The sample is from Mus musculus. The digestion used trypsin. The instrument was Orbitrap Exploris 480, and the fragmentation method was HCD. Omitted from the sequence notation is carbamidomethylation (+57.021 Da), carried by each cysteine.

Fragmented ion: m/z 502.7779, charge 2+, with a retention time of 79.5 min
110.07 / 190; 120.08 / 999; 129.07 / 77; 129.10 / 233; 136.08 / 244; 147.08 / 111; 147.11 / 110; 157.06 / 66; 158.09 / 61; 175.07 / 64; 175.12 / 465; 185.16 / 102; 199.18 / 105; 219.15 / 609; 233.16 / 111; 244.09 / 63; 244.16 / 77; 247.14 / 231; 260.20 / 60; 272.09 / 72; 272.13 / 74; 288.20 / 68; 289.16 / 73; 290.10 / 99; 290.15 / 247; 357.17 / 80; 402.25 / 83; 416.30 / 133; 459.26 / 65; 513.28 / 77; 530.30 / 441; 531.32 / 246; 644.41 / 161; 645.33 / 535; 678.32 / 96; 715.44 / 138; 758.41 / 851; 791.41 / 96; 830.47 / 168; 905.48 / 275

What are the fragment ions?
120.08 imm(F) | 758.41 y6+ | 219.15 a2+ | 645.33 y5+ | 175.12 y1+ | 530.30 y4+ | 905.48 y7+ | 247.14 b2+ | 402.25 y3+ | 357.17 internal LDQ | 513.28 y4-NH3+ | 272.13 y2-NH3+ | 289.16 y2+ | 244.09 internal DQ | 158.09 y1-NH3+

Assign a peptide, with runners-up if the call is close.
VFLDQINR (confidence 99%)